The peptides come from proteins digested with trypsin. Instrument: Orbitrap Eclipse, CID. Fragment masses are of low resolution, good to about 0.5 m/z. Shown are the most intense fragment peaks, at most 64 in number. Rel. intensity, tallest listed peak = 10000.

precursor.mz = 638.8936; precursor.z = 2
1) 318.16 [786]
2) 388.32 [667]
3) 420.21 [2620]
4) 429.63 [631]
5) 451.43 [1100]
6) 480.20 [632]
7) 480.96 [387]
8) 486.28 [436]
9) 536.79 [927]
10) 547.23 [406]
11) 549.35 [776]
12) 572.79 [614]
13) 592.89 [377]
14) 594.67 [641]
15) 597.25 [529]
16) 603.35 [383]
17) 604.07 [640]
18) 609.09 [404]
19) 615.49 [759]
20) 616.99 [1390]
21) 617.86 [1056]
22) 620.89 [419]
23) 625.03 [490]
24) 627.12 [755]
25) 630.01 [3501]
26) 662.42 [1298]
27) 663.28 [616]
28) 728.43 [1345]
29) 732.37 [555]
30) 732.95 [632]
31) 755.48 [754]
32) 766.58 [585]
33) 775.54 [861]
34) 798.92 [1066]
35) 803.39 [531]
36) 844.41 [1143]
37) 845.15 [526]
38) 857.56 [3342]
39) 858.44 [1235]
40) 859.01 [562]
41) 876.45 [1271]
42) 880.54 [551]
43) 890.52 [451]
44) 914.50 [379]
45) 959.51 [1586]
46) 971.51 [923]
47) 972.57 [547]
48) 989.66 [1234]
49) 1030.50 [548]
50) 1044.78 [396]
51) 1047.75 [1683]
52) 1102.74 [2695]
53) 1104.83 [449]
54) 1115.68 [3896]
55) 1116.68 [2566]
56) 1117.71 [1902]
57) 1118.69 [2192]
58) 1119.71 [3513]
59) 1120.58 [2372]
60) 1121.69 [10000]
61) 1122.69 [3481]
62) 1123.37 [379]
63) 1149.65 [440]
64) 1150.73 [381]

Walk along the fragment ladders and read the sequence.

The precursor appears at m/z 638.8936 with charge 2+; its neutral mass is 1275.773 Da.

Here is the y series, read from the C-terminus and starting from water plus a proton (19.018):
y(n) 615.49: +596.47 = an unread stretch
y(n) 728.43: +112.94 = L/I
y(n) 857.56: +129.13 = E
Subtracting the last y ion from MH+: 419.22 = D with the terminal +304.21

b series from the N-terminal end, starting value H+ (1.007):
b1 420.21: +419.20 = D with the terminal +304.21
b2 549.35: +129.14 = E
b3 662.42: +113.07 = L/I
b4 775.54: +113.12 = L/I
b5 876.45: +100.91 = T
b6 989.66: +113.21 = L/I
b7 1102.74: +113.08 = L/I
Spacing between the final b ion and MH+ minus water: 156.03 = R

The peptide in the match is (+304.21)-DELLTIIR, at 1275.772 Da by calculation. The mass differences alone cannot distinguish L from I.

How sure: almost certain, 99%
Marked peaks: 420.21 [b1] | 549.35 [b2] | 615.49 [y5] | 630.01 [parent-H2O(2+)] | 662.42 [b3] | 663.28 [b3 iso1] | 728.43 [y6] | 775.54 [b4] | 857.56 [y7] | 876.45 [b5] | 971.51 [b6-H2O] | 972.57 [b6-H2O iso1] | 989.66 [b6] | 1102.74 [b7]